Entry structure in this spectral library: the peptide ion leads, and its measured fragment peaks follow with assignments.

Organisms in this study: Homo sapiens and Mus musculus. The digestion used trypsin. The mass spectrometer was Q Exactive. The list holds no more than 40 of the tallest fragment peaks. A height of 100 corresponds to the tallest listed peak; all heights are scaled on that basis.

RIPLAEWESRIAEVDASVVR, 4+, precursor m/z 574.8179
	mass_to_charge=159.092, int=46.6, ann=immonium W
	mass_to_charge=159.112, int=17.8
	mass_to_charge=171.113, int=13.7
	mass_to_charge=175.119, int=27.1, ann=y_1
	mass_to_charge=178.053, int=11.2
	mass_to_charge=185.165, int=25.5
	mass_to_charge=195.014, int=13.4
	mass_to_charge=201.087, int=32.7, ann=internal AE
	mass_to_charge=201.123, int=14.3
	mass_to_charge=210.025, int=16.7
	mass_to_charge=227.102, int=14.0
	mass_to_charge=233.165, int=11.7
	mass_to_charge=261.160, int=14.1
	mass_to_charge=270.194, int=17.8, ann=b_2
	mass_to_charge=274.187, int=15.3, ann=y_2
	mass_to_charge=276.134, int=14.3
	mass_to_charge=373.185, int=18.0, ann=internal ESR
	mass_to_charge=373.256, int=17.2, ann=y_3
	mass_to_charge=444.208, int=16.8
	mass_to_charge=460.289, int=50.0, ann=y_4
	mass_to_charge=480.330, int=36.4, ann=b_4
	mass_to_charge=499.245, int=16.3
	mass_to_charge=531.326, int=52.0, ann=y_5
	mass_to_charge=547.249, int=15.4
	mass_to_charge=551.367, int=45.3, ann=b_5
	mass_to_charge=646.353, int=54.2, ann=y_6
	mass_to_charge=651.362, int=41.5, ann=y_12^2+
	mass_to_charge=680.409, int=52.2, ann=b_6
	mass_to_charge=706.880, int=11.7, ann=y_13-H2O^2+
	mass_to_charge=711.895, int=15.2, ann=b_12^2+
	mass_to_charge=712.396, int=18.7, ann=b_12^2+ isotope
	mass_to_charge=715.882, int=34.2, ann=y_13^2+
	mass_to_charge=745.415, int=11.6, ann=y_7
	mass_to_charge=762.921, int=12.8
	mass_to_charge=776.418, int=100.0, ann=b_13^2+
	mass_to_charge=808.923, int=36.6, ann=y_14^2+
	mass_to_charge=849.440, int=13.9
	mass_to_charge=873.447, int=15.4, ann=y_15^2+
	mass_to_charge=883.465, int=43.6, ann=b_15^2+
	mass_to_charge=900.451, int=11.6, ann=y_16-NH3^2+
Reliability: 0.99